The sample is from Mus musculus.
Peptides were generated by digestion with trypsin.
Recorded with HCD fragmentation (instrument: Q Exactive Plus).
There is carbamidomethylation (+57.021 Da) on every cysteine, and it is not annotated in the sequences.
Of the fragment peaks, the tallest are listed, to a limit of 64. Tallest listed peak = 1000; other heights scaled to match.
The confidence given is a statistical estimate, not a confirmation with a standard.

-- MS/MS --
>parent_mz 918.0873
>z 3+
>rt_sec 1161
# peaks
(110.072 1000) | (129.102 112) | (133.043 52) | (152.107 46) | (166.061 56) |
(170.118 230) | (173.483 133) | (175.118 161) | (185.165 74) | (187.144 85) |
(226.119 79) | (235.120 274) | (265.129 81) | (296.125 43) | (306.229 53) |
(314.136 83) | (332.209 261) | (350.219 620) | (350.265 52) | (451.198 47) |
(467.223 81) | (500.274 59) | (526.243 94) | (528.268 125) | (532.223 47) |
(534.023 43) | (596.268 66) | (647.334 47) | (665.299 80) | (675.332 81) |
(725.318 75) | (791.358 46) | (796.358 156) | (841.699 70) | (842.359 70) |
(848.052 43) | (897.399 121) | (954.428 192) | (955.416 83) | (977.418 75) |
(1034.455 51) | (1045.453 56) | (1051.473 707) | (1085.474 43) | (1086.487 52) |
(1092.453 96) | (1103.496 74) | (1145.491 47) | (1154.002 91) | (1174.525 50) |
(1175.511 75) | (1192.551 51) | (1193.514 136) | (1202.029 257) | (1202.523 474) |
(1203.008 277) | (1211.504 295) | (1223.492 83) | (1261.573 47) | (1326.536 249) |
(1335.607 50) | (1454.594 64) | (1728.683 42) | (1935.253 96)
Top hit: LVHPTDK(+86.04)FCNKDCPGTAEEYER (possible); LVHPTDKFCNK(+86.04)DCPGTAEEYER (possible)
From protein: Cytoplasmic FMR1-interacting protein 2 (Cyfip2, Q5SQX6); Location: 415-436; Precursor neutral mass: 2751.240 Da
Labelled peaks (first sequence):
H immonium: 110.072
C(cam) immonium: 133.043
y1: 175.118
a2: 185.165
internal HP: 235.120
internal PTD-H2O: 296.125
internal PTD: 314.136
b3-H2O: 332.209
b3: 350.219
internal HPTD: 451.198
y3: 467.223
y9++: 526.243
internal PTDK(+86.04): 528.268
y4: 596.268
y5: 725.318
y6: 796.358
y7: 897.399
y8: 954.428
y9-NH3: 1034.455
y16++: 1045.453
y9: 1051.473
y19-NH3++: 1193.514
y19++: 1202.029
y19++ M+1: 1202.523
y10: 1211.504
y11: 1326.536
y12: 1454.594
y14: 1728.683